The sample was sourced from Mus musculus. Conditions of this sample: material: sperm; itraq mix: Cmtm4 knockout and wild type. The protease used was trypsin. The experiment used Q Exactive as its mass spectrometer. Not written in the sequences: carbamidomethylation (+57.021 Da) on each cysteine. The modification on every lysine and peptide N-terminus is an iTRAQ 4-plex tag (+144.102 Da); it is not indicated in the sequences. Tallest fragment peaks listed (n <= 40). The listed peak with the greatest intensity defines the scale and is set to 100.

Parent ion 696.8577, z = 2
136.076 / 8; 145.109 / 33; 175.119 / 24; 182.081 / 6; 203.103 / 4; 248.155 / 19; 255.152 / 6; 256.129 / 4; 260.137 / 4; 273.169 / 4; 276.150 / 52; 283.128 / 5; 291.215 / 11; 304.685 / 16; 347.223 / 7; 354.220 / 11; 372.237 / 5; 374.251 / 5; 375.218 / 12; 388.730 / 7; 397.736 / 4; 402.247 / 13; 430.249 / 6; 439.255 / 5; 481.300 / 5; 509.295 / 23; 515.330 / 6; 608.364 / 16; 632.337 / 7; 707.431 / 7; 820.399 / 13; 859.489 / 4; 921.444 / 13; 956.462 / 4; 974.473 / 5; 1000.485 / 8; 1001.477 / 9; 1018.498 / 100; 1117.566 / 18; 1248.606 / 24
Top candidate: MVPTGMGASLER
Est. probability: 0.99
Modified residues: only the fixed ones
Theoretical neutral mass: 1391.7023 Da
Mass error: -1.0 ppm
Share of listed intensity explained: 60%
Bonds covered: 6 of 11
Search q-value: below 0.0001
Precursor neutral mass: 1391.701 Da
Residues the ladder does not order: G5-M6, G7-E11
Assigned peaks:
145.109	tag ion
175.119	y1
248.155	a1
256.129	int PTG
276.150	b1
347.223	a2
375.218	b2
632.337	y6
820.399	y8
921.444	y9
1000.485	y10-H2O
1001.477	y10-NH3
1018.498	y10
1117.566	y11